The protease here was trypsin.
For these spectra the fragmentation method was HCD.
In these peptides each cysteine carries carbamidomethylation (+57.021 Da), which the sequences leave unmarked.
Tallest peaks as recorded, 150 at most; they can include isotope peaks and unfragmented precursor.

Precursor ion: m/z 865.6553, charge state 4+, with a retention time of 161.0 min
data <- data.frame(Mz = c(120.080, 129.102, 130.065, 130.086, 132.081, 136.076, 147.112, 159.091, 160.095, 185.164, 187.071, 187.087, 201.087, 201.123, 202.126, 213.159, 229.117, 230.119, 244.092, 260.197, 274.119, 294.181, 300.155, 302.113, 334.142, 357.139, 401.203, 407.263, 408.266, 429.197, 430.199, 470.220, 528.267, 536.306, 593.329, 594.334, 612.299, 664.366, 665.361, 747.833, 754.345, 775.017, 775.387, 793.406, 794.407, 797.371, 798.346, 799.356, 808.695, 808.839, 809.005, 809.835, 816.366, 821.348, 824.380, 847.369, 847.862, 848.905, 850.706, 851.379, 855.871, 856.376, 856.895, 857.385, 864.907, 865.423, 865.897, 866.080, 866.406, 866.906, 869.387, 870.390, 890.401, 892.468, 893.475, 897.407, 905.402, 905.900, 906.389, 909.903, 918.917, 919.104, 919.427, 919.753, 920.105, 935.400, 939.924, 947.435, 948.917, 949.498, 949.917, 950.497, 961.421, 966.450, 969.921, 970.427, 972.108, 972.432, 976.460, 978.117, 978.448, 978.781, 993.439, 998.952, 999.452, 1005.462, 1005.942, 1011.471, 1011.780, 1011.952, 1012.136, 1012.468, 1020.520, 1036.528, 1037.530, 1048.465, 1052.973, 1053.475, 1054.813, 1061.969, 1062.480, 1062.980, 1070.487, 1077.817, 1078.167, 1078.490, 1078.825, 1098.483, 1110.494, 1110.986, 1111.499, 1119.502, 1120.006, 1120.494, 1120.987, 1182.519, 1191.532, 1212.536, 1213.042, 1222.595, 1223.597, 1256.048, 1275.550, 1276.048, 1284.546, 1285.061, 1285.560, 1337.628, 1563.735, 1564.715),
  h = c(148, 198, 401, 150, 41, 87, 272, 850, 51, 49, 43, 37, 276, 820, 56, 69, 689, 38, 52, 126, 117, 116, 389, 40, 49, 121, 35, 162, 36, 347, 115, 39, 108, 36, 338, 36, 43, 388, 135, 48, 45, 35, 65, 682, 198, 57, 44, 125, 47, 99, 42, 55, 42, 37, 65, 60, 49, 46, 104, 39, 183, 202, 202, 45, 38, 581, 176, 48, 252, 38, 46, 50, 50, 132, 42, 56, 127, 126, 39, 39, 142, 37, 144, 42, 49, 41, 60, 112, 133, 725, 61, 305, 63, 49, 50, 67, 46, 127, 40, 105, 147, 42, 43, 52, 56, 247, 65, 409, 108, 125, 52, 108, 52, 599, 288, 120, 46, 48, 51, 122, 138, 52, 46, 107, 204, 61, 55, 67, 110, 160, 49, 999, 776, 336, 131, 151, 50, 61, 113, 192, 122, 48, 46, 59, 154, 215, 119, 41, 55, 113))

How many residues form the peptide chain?
The peptide is 34 residues long.

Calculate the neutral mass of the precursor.
The calculation (m/z − 1.00728) × 4 returns 3458.592 Da.

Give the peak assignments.
y1 +K 147.11
y2 +L 260.20
y3 +F 407.26
y4 +E 536.31
y5 +G 593.33
y6 +A 664.37
y7 +E 793.41
y8 +V 892.47
y9 +G 949.50
y10 +S 1036.53
y11 +W 1222.60
y12 +D 1337.63
y29^3 978.12
y32^3 +AEV 1077.82
b2 +DL 229.12
b3 +A 300.16
b4 +E 429.20
b5 +V 528.27
b16^2 797.37
b18^2 +SG 869.39
b19^2 +V 918.92
b20^2 +G 947.44
b21^2 +Q 1011.47
b23^2 +TD 1119.50
b24^2 +W 1212.54
b24^3 808.70
b25^2 +S 1256.05
b26^2 +G 1284.55
y1-H2O 129.10
y1-NH3 130.09
y7-H2O 775.39
b22-H2O^2 1052.97
b23-H2O^2 1110.49
b26-H2O^2 1275.55
a2 201.12
a4 401.20
GE internal 187.07
AE internal 201.09
GEG internal 244.09
WS internal 274.12
DW internal 302.11
imm(F) 120.08
imm(W) 159.09
imm(W) iso1 160.10
a2 iso1 202.13
b2 iso1 230.12
y3 iso1 408.27
b4 iso1 430.20
y5 iso1 594.33
y7 iso1 794.41
y8 iso1 893.48
b19^2 iso1 919.43
y9 iso1 950.50
y29^3 iso1 978.45
y29^3 iso2 978.78
y10 iso1 1037.53
b22-H2O^2 iso1 1053.48
b23-H2O^2 iso1 1110.99
b23^2 iso1 1120.01
b24^2 iso1 1213.04
y11 iso1 1223.60
b26-H2O^2 iso1 1276.05

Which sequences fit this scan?
DLAEVGEGGGHSQARESGVGQTDWSGVEAGEFLK [firm, 99%]

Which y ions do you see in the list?
y1, y2, y3, y4, y5, y6, y7, y8, y9, y10, y11, y12, y29 and y32.